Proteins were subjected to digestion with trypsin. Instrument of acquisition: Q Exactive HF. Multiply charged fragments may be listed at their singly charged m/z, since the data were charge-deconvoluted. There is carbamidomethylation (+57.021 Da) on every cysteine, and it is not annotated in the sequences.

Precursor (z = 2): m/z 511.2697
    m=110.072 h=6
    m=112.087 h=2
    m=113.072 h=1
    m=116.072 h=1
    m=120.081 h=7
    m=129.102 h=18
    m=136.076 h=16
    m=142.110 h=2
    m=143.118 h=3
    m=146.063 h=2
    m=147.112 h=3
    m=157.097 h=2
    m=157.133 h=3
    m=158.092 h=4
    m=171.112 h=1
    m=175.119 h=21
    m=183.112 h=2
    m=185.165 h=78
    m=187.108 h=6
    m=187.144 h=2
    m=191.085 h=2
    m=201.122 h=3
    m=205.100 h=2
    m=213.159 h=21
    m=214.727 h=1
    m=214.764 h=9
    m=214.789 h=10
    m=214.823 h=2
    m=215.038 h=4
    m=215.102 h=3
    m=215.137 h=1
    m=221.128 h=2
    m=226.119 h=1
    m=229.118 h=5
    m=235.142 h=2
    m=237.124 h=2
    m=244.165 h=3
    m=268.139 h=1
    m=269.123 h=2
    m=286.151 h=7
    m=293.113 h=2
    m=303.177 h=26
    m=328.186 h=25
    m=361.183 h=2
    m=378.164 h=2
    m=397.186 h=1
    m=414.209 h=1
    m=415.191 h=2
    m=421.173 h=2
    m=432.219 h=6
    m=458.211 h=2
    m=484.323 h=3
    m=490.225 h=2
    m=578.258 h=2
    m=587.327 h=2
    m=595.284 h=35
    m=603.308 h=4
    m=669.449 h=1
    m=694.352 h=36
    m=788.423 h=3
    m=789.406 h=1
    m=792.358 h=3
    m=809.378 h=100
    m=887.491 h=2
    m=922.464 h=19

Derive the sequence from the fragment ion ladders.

The neutral mass is 1020.525 Da for the 2+ precursor at m/z 511.2697.

y series | from C-terminus | start H2O + H+ (19.018):
y1 175.119: +156.101 = R
y2 303.177: +128.058 = Q
y ion 694.352: +391.175 = a stretch that the mass alone does not identify
y ion 809.378: +115.026 = D
y ion 922.464: +113.086 = L/I
Taking the last y ion from MH+ leaves 99.07 = V

b ladder from the N-terminus, baseline proton = 1.007:
b2 213.159: +212.152 = a gap that fits L/I + V (order open)
b3 328.186: +115.027 = D

So far the sequence reads VLD[391.175]QR, with masses in place of the unread parts. L stands for leucine or isoleucine, which have the same mass.

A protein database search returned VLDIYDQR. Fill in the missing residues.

Gap 391.175 -> IYD (391.174)
Peptide mass: 1020.524 Da (calculated).

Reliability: highly likely, 95%
Labelled peaks:
immonium R-NH3	112.087
immonium Y	136.076
y1-NH3	158.092
y1	175.119
a2	185.165
internal LD-CO	201.122
b2	213.159
internal LD	229.118
y2-NH3	286.151
y2	303.177
b3	328.186
y5	694.352
y6-NH3	792.358
y6	809.378
y7	922.464